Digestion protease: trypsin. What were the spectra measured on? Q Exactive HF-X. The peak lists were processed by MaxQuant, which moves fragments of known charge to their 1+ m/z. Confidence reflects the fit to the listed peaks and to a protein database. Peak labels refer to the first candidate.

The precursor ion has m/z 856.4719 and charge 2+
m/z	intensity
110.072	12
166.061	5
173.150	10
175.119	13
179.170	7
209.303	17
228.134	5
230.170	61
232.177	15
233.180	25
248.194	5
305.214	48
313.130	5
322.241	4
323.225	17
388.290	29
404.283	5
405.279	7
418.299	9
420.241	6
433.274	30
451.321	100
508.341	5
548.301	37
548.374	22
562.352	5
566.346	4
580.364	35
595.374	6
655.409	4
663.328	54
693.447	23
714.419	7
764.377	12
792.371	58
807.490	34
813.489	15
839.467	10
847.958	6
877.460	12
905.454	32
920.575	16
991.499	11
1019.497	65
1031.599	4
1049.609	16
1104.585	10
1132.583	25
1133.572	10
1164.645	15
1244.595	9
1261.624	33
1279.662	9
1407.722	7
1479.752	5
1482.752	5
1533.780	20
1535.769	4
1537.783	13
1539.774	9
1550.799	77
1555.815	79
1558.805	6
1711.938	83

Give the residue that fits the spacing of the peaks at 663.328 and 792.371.
They sit 129.043 apart, and that matches glutamate (E) (residue mass 129.043).

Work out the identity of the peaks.
228.134 [internal LN]; 305.214 [tag ion]; 405.279 [a1+]; 433.274 [b1+]; 451.321 [y1+]; 548.301 [b2+]; 562.352 [y2-H2O+]; 580.364 [y2+]; 663.328 [b3+]; 693.447 [y3+]; 764.377 [a4+]; 792.371 [b4+]; 807.490 [y4+]; 847.958 [p-NH3++]; 877.460 [a5+]; 905.454 [b5+]; 920.575 [y5+]; 991.499 [a6+]; 1019.497 [b6+]; 1031.599 [y6-H2O+]; 1049.609 [y6+]; 1104.585 [a7+]; 1132.583 [b7+]; 1164.645 [y7+]; 1244.595 [b8-NH3+]; 1261.624 [b8+]; 1279.662 [y8+]; 1711.938 [p+]

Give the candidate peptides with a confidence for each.
(+304.21)-QDDELNLEK(+304.21) - 0.99